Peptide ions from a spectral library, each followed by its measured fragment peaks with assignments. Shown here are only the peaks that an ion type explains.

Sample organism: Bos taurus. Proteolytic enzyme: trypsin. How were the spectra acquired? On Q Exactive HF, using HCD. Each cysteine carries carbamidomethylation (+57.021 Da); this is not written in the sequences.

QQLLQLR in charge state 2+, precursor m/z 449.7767
  mass=158.092;height=267 (y1-17)
  mass=175.119;height=1000 (y1)
  mass=239.115;height=143 (b2-18)
  mass=240.099;height=168 (b2-17)
  mass=288.203;height=208 (y2)
  mass=416.261;height=261 (y3)
  mass=440.770;height=392 (parent-18(2+))
  mass=529.342;height=411 (y4)
  mass=642.428;height=451 (y5)
Estimated confidence: 98%

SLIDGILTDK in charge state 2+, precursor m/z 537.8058
  mass=129.102;height=51 (y1-18)
  mass=147.113;height=72 (y1)
  mass=171.112;height=28 (int(GI))
  mass=173.128;height=1000 (a2)
  mass=201.123;height=359 (b2)
  mass=229.118;height=47 (int(ID))
  mass=262.140;height=95 (y2)
  mass=286.140;height=159 (int(IDG))
  mass=363.187;height=168 (y3)
  mass=399.224;height=85 (int(LIDG))
  mass=458.261;height=23 (y4-18)
  mass=476.270;height=180 (y4)
  mass=589.356;height=24 (y5)
  mass=646.375;height=226 (y6)
  mass=761.401;height=414 (y7)
  mass=795.458;height=25 (b8-18)
  mass=856.479;height=37 (y8-18)
  mass=874.487;height=327 (y8)
Estimated confidence: 99%